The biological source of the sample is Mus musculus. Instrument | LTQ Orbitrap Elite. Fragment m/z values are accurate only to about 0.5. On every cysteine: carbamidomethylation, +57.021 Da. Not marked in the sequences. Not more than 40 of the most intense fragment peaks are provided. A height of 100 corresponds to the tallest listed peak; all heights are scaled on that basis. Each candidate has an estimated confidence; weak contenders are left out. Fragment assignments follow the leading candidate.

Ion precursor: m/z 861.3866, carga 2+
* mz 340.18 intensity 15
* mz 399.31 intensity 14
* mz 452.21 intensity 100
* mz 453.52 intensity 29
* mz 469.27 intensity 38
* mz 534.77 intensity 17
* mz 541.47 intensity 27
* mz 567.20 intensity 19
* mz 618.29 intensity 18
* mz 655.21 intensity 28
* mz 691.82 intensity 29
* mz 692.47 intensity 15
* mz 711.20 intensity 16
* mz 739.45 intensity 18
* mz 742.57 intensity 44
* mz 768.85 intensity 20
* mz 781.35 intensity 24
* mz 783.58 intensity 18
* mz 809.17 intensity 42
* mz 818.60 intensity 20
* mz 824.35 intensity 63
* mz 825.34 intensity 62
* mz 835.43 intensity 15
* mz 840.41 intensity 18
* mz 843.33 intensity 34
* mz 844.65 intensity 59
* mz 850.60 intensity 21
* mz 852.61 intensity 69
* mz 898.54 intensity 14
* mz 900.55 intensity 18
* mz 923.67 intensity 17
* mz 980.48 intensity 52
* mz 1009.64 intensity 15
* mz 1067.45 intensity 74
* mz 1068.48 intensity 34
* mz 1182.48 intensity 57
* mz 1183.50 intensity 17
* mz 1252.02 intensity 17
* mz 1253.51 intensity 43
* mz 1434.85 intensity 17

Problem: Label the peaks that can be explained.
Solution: 452.21: y4 | 1067.45: y10 | 852.61: precursor-18^2+ | 824.35: y7 | 1182.48: y11 | 980.48: y9 | 1253.51: y12 | 469.27: b4 | 1068.48: y10 13C | 691.82: y13^2+ | 655.21: b6 | 567.20: y5 | 618.29: y12-18^2+ | 1183.50: y11 13C | 340.18: b3

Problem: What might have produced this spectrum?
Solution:
* (-17.03)-QEVEADSGVEQDPHAK (confident)